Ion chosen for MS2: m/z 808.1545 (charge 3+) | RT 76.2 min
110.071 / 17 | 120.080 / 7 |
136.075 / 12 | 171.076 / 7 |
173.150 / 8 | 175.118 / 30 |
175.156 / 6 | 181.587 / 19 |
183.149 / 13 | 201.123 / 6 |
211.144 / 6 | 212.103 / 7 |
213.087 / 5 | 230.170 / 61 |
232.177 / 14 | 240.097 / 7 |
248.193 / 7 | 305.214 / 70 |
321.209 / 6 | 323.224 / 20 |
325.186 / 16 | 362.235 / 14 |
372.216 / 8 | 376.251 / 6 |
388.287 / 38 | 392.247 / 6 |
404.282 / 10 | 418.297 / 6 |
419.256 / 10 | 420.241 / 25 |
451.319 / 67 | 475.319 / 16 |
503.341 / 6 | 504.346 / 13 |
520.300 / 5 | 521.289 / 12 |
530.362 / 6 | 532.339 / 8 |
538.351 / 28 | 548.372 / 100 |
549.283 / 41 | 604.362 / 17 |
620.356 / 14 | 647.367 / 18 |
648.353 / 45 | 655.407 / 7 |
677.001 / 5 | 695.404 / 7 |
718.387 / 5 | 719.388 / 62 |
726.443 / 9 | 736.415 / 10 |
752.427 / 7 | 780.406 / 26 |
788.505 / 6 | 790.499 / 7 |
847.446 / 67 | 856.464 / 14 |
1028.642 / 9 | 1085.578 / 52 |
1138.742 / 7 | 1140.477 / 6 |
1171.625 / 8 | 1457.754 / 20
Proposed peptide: (+304.21)-DEVAQPLNLSAK(+304.21)PK(+304.21)
Certainty: very strong, 99%
Also possible: none in contention
Mods: a TMTpro tag on the N-terminus, a TMTpro tag on K12 and a TMTpro tag on K14; Theoretical neutral mass: 2421.4413 Da; Cleavages seen: 9 of 13; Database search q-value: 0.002; From protein: Transcription factor SOX-5 (Sox5, P35710)
Peak labels: intact tag = 305.214, int(PLN) = 325.186, a1 = 392.247, b1 = 420.241, y1 = 451.319, a2 = 521.289, y2-H2O = 530.362, y2 = 548.372, b2 = 549.283, a3 = 620.356, b3 = 648.353, b4 = 719.388, y9(2+) = 788.505, b5 = 847.446, y5 = 1138.742, b8 = 1171.625

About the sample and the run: The sample derives from Mus musculus. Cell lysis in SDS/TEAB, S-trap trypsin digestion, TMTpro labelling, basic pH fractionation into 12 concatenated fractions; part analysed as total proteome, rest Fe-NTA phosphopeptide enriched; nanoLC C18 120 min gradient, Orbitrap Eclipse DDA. Sample details: material: chondrocytes; extract: total protein (unenriched); fraction: 09. The peptides come from proteins digested with trypsin.